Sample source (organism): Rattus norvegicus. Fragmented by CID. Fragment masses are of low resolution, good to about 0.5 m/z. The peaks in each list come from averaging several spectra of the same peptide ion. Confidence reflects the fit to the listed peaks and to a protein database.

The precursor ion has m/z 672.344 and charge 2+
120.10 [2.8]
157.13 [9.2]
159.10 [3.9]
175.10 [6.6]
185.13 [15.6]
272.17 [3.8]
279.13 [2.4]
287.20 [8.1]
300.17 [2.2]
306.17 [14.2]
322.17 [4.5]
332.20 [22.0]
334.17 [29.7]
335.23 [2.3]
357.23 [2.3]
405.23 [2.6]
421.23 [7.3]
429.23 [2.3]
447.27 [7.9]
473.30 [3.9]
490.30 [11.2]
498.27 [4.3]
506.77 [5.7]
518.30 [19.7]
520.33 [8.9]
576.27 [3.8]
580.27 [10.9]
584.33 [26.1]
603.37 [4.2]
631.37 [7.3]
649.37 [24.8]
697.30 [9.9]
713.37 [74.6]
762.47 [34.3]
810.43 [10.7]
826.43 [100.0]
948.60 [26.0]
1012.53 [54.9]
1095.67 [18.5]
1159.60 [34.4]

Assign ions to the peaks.
175.10 is y1 +R | 322.17 is y2 +M[Oxidation] | 421.23 is y3 +V | 584.33 is y4 +Y | 713.37 is y5 +E | 357.23 is y5²⁺ | 826.43 is y6 +I | 1012.53 is y7 +W | 506.77 is y7²⁺ | 1159.60 is y8 +F | 580.27 is y8²⁺ | 185.13 is b2 +AI | 332.20 is b3 +F | 518.30 is b4 +W | 631.37 is b5 +I | 490.30 is a4 | 603.37 is a5 | 157.13 is a2 or y1-H2O | 120.10 is F immonium | 159.10 is W immonium

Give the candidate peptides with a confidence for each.
AIFWIEYVM[Oxidation]R (0.99)

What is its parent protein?
UDP-glucuronosyltransferase 2B37 (Ugt2b37, P19488), residues 461 to 470.

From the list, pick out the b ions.
b2, b3, b4 and b5.